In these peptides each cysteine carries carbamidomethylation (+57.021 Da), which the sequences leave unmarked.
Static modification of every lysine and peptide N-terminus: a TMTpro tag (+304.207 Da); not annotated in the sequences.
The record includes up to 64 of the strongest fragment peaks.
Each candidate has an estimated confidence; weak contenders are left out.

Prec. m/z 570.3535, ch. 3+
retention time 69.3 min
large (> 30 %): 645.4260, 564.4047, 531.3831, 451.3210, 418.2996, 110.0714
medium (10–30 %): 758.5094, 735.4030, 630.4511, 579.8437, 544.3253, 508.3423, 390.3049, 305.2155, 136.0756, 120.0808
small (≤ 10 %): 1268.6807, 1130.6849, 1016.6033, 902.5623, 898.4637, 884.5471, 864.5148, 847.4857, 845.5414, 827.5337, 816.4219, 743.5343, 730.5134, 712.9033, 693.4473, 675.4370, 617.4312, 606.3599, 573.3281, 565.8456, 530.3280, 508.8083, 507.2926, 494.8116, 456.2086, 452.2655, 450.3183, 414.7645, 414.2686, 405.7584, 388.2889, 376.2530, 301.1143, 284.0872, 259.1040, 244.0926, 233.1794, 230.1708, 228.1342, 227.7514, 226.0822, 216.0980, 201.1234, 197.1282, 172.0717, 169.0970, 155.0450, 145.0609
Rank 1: ILNLSGNELK - near certain
Elemental formula: C64[13C]14H135N15[15N]4O22
Calculated monoisotopic mass: 1708.0380 Da
Share of listed intensity explained: 62%
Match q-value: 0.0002
Protein's organism: Homo sapiens
Peaks accounted for: 645.4260 b3 | 451.3210 y1 | 418.2996 b1 | 531.3831 b2 | 564.4047 y2 | 758.5094 b4 | 305.2155 whole tag | 390.3049 a1 | 845.5414 b5 | 693.4473 y3 | 172.0717 int. GN | 730.5134 a4 | 244.0926 int. NE | 617.4312 a3 | 228.1342 int. LN | 902.5623 b6 | 226.0822 int. NE-H2O | 301.1143 int. GNE | 1016.6033 b7 | 864.5148 y5 | 216.0980 int. NE-CO | 145.0609 int. SG | 847.4857 y5-NH3 | 259.1040 int. SGN | 827.5337 b5-H2O | 201.1234 int. LS | 884.5471 b6-H2O | 675.4370 y3-H2O

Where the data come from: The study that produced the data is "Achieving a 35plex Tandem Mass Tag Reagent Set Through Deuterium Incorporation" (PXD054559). The sample was prepared from Homo sapiens. The sample: material: cells. Proteins were cut into peptides with trypsin. Acquired with HCD fragmentation.